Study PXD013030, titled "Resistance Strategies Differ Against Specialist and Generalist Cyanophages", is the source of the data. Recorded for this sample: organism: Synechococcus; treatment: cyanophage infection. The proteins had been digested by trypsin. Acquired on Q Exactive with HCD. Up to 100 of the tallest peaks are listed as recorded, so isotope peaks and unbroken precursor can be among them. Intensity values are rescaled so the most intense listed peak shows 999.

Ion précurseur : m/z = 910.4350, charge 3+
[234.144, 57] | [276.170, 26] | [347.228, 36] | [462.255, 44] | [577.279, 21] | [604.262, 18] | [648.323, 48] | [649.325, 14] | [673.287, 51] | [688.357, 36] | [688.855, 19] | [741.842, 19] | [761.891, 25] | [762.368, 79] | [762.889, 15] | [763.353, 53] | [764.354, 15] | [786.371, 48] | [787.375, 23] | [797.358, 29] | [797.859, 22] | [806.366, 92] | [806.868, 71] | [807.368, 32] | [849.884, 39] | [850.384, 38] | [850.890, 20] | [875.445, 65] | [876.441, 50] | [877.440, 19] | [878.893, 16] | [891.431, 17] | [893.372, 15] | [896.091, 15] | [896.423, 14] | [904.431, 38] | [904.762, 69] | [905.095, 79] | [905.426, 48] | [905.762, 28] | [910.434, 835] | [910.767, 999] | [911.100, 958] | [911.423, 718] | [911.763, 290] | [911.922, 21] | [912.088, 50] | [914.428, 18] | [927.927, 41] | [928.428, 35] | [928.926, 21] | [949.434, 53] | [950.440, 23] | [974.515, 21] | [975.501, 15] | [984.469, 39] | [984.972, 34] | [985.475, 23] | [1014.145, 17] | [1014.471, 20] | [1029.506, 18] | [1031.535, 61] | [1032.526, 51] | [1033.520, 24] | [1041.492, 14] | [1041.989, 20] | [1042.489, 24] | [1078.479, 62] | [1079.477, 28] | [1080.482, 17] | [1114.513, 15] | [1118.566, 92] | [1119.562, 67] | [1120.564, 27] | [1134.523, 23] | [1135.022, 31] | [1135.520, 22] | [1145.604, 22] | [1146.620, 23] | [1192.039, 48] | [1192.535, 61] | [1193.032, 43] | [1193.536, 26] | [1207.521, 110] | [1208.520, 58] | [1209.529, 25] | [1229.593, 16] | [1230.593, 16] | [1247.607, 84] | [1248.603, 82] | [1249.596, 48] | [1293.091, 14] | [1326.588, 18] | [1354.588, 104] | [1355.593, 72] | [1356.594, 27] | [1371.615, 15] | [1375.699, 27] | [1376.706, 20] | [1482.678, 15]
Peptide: TREGNDLYEEFKESGVINADDLSK
ID confidence: confident, 99%
Bonds covered: 17 of 23
Peak identities:
  234.14 y2+
  276.17 internal FK
  347.23 y3+
  462.26 y4+
  577.28 y5+
  604.26 b10++
  648.32 y6+
  649.33 y6+ iso1
  673.29 b6+
  688.36 y13++
  688.86 y13++ iso1
  741.84 b12++
  761.89 y14++
  762.37 y7+
  786.37 b7+
  787.38 b7+ iso1
  797.36 b13-H2O++
  797.86 b13-H2O++ iso1
  806.37 b13++
  806.87 b13++ iso1
  807.37 b13++ iso2
  849.88 b14++
  850.38 b14++ iso1
  850.89 b14++ iso2
  875.45 y8+
  876.44 y8+ iso1
  877.44 y8+ iso2
  904.43 prec-H2O+++
  904.76 prec-NH3+++
  905.10 prec-NH3+++ iso1
  905.43 prec-NH3+++ iso2
  905.76 prec-NH3+++ iso3
  910.43 prec+++
  910.77 prec+++ iso1
  911.10 prec+++ iso2
  927.93 b16++
  928.43 b16++ iso1
  928.93 b16++ iso2
  949.43 b8+
  950.44 b8+ iso1
  974.52 y9+
  984.47 b17++
  984.97 b17++ iso1
  985.48 b17++ iso2
  1031.54 y10+
  1041.49 b18++
  1041.99 b18++ iso1
  1042.49 b18++ iso2
  1078.48 b9+
  1079.48 b9+ iso1
  1080.48 b9+ iso2
  1118.57 y11+
  1119.56 y11+ iso1
  1120.56 y11+ iso2
  1134.52 b20++
  1135.02 b20++ iso1
  1135.52 b20++ iso2
  1192.04 b21++
  1192.54 b21++ iso1
  1193.03 b21++ iso2
  1193.54 b21++ iso3
  1207.52 b10+
  1208.52 b10+ iso1
  1209.53 b10+ iso2
  1229.59 y12-H2O+
  1230.59 y12-NH3+
  1247.61 y12+
  1248.60 y12+ iso1
  1249.60 y12+ iso2
  1326.59 a11+
  1354.59 b11+
  1355.59 b11+ iso1
  1356.59 b11+ iso2
  1375.70 y13+
  1376.71 y13+ iso1
  1482.68 b12+